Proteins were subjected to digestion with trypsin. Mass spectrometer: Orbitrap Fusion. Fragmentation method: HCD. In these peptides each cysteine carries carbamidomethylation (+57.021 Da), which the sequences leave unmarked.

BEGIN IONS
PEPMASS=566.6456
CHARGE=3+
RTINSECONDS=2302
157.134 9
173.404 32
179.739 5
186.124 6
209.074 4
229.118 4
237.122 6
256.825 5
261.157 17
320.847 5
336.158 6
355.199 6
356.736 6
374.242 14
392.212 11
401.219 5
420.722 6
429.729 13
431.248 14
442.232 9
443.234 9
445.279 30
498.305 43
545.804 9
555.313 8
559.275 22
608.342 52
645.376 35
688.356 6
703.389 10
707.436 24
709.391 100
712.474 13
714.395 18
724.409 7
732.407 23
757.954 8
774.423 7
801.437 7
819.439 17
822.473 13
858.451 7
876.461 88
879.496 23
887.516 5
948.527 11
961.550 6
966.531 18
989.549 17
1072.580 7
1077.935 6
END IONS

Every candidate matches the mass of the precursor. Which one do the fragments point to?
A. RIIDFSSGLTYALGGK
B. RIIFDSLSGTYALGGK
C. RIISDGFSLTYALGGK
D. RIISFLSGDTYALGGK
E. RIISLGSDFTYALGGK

Selected: A, RIIDFSSGLTYALGGK.

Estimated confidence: 99%
Explained peaks: y2-H2O = 186.12, ID internal = 229.12, y3 = 261.16, TYA internal = 336.16, y7++ = 355.20, y4 = 374.24, b7-H2O++ = 401.22, b8-H2O++ = 429.73, y9-H2O++ = 431.25, y5 = 445.28, b4 = 498.31, b10++ = 545.80, y6 = 608.34, b5 = 645.38, y7 = 709.39, b6-H2O = 714.40, b6 = 732.41, b7 = 819.44, y8 = 822.47, b8-H2O = 858.45, b8 = 876.46, y9 = 879.50, y10-H2O = 948.53, a9 = 961.55, y10 = 966.53, b9 = 989.55, b10-H2O = 1072.58